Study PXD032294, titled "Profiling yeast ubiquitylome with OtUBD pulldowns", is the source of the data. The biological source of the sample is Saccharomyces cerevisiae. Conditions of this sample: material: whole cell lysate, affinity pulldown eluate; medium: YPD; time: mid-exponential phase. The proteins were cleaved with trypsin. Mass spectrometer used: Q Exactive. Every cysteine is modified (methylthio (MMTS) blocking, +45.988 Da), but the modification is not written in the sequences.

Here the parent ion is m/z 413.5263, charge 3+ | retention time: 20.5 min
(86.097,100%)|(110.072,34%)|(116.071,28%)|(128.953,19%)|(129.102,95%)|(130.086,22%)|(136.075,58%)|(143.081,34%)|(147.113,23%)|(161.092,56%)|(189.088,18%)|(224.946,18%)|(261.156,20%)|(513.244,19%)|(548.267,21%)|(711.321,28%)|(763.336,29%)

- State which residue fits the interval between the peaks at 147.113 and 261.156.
  The step is 114.043; asparagine (N) has residue mass 114.043 and matches it.

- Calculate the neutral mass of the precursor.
  The expression (m/z − 1.00728) × 3 evaluates to 1237.557 Da.

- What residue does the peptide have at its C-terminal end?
  Lysine [K].

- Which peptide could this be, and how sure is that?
  1. TSSTVYSHDNK (confidence 99%)

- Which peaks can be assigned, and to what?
  110.072 [imm H], 129.102 [y1-H2O], 130.086 [y1-NH3], 136.075 [imm Y], 147.113 [y1], 161.092 [a2], 189.088 [b2], 261.156 [y2], 513.244 [y4], 763.336 [y6]

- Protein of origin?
  Serine/threonine-protein kinase VPS15 (VPS15, P22219), residues 832 to 842.

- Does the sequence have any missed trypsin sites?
  No site was missed.

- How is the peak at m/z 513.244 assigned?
  The m/z 513.244 peak is y4, meaning the last 4 residues (HDNK), charge 1+.